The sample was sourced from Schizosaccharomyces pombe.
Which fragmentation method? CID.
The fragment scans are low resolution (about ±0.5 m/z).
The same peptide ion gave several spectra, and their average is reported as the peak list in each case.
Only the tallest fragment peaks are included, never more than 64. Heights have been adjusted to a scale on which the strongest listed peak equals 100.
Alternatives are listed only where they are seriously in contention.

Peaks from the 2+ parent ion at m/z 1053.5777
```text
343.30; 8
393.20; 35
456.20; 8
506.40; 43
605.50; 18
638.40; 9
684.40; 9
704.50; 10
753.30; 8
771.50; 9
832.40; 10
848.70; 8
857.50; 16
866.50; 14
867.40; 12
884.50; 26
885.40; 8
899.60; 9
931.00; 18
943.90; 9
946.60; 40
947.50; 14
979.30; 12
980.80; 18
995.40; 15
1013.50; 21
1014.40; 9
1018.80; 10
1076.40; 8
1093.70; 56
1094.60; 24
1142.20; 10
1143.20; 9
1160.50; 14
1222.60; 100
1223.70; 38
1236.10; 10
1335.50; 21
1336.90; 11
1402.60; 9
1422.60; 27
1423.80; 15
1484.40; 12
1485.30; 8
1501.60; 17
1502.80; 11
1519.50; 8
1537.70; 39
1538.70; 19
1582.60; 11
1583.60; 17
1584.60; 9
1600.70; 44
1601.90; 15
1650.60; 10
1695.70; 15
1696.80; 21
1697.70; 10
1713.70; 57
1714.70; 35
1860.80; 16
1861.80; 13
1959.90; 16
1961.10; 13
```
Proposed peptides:
1) INDLLDSLEFNQVVIFVK (99%)
Calculated mass: 2105.1409 Da; Share of listed intensity explained: 80%; From protein: ATP-dependent RNA helicase uap56 (uap56, O13792); Location: 286-303; Species: Schizosaccharomyces pombe
Explained peaks: 1222.60 y10 | 1713.70 b15 | 1093.70 y9 | 1600.70 b14 | 506.40 y4 | 946.60 y8 | 1537.70 y13 | 1223.70 y10 13C | 1714.70 b15 13C | 393.20 y3 | 1422.60 y12 | 884.50 b8 | 1094.60 y9 13C | 1696.80 b15-NH3 | 1013.50 b9 | 1335.50 y11 | 1538.70 y13 13C | 605.50 y5 | 1583.60 b14-NH3 | 1501.60 b13 | 1959.90 b17 | 1860.80 b16 | 995.40 b9-H2O | 1695.70 b15-H2O | 866.50 b8-H2O | 1160.50 b10 | 947.50 y8 13C | 1861.80 b16 13C | 1961.10 b17 13C | 1582.60 b14-H2O | 1650.60 y14 | 832.40 y7 | 1697.70 b15-NH3 13C | 704.50 y6 | 771.50 b7 | 684.40 b6 | 1584.60 b14-NH3 13C | 1402.60 b12 | 1014.40 b9 13C | 343.30 b3 | 885.40 b8 13C | 753.30 b7-H2O | 456.20 b4